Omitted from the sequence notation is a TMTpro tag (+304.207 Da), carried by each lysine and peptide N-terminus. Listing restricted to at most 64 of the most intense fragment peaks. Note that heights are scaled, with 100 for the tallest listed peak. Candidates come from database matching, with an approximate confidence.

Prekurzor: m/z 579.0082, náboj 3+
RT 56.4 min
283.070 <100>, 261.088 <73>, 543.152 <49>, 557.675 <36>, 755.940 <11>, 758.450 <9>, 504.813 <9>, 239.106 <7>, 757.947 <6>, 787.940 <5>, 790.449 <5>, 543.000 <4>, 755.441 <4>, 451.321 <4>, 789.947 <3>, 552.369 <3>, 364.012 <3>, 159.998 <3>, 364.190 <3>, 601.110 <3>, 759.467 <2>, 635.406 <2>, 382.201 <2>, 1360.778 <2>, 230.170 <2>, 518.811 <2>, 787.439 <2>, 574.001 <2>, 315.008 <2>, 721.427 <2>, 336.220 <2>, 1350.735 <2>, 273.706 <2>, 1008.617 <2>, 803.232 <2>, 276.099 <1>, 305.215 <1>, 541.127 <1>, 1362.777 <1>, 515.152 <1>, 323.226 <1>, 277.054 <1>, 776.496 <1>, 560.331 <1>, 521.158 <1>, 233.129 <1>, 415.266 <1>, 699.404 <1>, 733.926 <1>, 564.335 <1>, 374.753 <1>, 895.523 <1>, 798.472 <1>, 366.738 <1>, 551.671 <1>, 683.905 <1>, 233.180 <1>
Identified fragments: 305.215 is tag ion, 451.321 is y1+, 518.811 is b6++, 552.369 is y2+, 557.675 is precursor-CH4SO+++, 635.406 is y3-CH4SO+, 699.404 is y3+, 759.467 is b4-NH3+, 776.496 is b4+, 798.472 is y4-CH4SO+, 895.523 is y5-CH4SO+
Potential peptides: {"RITTPYM(+15.99)TK": "highly likely"}
Molecular formula: C65[13C]14H133N15[15N]4O21S | Bonds covered: 4 of 8 | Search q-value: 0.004 | Precursor neutral mass: 1734.003 Da

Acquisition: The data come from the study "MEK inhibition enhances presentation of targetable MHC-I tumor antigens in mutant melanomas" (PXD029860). Material from Homo sapiens was analysed. Recorded for this sample: strain: IPC-298; material: melanoma cells. The digestion used trypsin. Tandem mass spectra were obtained on Orbitrap Exploris 480 by means of HCD fragmentation.